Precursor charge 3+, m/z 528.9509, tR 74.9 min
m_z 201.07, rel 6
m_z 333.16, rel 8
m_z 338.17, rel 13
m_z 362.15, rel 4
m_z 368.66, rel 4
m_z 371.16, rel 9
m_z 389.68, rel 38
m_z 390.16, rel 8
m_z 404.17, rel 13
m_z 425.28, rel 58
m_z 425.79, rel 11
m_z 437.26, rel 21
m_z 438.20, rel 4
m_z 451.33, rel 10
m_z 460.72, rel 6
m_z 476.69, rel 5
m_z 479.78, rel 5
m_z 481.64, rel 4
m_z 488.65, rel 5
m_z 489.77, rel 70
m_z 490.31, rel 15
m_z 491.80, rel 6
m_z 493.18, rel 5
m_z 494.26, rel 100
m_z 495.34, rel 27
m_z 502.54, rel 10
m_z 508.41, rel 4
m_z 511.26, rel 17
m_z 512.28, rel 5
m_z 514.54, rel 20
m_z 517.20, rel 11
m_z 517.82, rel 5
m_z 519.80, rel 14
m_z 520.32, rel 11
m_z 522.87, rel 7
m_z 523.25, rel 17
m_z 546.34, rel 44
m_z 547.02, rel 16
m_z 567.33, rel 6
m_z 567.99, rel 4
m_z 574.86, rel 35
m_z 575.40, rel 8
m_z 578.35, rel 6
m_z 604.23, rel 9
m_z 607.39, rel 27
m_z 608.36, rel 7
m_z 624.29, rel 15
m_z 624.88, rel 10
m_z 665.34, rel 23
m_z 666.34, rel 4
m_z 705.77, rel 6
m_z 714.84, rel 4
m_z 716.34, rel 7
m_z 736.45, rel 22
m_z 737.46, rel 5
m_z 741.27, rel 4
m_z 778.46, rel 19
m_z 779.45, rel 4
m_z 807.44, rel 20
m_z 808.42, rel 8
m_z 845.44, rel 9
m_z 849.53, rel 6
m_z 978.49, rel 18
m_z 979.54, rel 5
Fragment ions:
y4	494.26
b6++	489.77
b5++	425.28
b7++	546.34
b4++	389.68
b8++	574.86
y4 isotope	495.34
y5	607.39
b3	665.34
y6	736.45
y3	437.26
y7	807.44
b4	778.46
b6	978.49
parent-H2O+++	523.25
b9++	624.29
y7++	404.17
y2	338.17
y7 isotope	808.42
y5 isotope	608.36
y10-H2O++	567.33
b5	849.53
y8++	460.72
y6 isotope	737.46
b6 isotope	979.54
b3 isotope	666.34
y6++	368.66
b4 isotope	779.45
y3 isotope	438.20
Leading candidate: (tmtpro)-EC(cam)ALAEIGVYR
Estimated probability: 99%
Also possible: nothing close
PTMs: a TMTpro tag on the N-terminus and carbamidomethylation on C2
Chemical formula: C63[13C]7H114N16[15N]2O21S
Calculated mass: 1583.8302 Da
Mass error: +0.4 ppm
Cleavages seen: 7 of 10
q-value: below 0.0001
Source protein: Ferritin-like domain-containing protein (KY5_1501c, A0A291Q489)
Protein positions: 186-196
Species: Streptomyces formicae

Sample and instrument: The analysed material came from Streptomyces formicae. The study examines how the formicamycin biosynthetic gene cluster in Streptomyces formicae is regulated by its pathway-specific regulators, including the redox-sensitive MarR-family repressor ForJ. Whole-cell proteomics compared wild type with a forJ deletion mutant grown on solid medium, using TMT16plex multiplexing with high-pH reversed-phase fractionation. Experimental condition: material: whole-cell biomass; medium: SFM agar; time: 5 days growth. Peptides were generated by digestion with trypsin. Instrument: Orbitrap Eclipse, CID. Expect fragment mass errors of up to 0.5 m/z.